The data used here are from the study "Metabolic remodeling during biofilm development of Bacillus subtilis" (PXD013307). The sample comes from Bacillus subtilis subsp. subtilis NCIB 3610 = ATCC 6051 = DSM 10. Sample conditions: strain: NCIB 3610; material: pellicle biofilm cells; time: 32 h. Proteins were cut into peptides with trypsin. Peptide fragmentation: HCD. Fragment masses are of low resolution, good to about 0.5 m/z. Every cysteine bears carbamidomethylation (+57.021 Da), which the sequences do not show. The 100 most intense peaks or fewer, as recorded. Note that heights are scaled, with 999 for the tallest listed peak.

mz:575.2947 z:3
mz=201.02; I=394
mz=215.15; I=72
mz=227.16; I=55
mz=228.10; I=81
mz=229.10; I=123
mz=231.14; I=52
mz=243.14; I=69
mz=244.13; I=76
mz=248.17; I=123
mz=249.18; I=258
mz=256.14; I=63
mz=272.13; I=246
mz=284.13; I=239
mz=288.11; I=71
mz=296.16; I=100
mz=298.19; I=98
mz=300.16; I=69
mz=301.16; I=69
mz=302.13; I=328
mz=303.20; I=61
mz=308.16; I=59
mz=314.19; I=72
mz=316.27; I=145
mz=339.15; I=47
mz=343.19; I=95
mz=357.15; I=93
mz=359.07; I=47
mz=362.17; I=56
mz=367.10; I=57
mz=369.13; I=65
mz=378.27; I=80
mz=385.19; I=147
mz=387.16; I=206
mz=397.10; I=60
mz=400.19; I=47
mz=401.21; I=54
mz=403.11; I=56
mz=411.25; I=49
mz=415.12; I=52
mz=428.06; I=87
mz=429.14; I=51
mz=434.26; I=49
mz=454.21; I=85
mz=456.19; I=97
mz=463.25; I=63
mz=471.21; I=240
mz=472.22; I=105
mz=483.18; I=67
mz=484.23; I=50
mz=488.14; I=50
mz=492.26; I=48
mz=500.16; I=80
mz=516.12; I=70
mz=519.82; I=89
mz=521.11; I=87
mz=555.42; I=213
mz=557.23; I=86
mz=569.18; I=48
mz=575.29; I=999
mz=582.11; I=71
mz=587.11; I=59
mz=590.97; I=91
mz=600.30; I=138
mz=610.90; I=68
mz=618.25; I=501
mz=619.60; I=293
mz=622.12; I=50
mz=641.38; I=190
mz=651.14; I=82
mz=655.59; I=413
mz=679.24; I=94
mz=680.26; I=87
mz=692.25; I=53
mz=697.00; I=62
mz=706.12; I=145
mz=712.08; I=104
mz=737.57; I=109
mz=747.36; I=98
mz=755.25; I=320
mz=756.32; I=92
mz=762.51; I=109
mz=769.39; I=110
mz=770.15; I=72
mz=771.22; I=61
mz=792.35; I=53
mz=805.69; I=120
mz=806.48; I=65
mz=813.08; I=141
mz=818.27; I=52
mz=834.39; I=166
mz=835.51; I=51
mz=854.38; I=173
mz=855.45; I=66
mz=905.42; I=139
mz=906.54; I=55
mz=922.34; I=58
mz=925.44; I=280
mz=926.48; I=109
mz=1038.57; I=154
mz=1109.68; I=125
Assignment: LSLETGSMASFEPARK (99%)
Chemical formula: C74H122N20O25S
Bonds covered: 10 of 15
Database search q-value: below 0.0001
From protein: Uncharacterized N-acetyltransferase YsnE (ysnE, P94562)
Protein positions: 107-122
Organism: Bacillus subtilis
Observed mass: 1722.862 Da
Residues whose order the peaks leave open: L1-S2, G6-M8, P13-A14, R15-K16
Peak labels: 618.25 = b12-H2O^2, 201.02 = b2, 471.21 = y4, 641.38 = y12^2, 834.39 = y7, 905.42 = y8, 600.30 = y5, 762.51 = y14^2, 296.16 = b3-H2O, 747.36 = y6, 357.15 = y3-NH3, 590.97 = y11^2, 454.21 = y4-NH3, 314.19 = b3, 303.20 = y2, 906.54 = y8 isotope, 835.51 = y7 isotope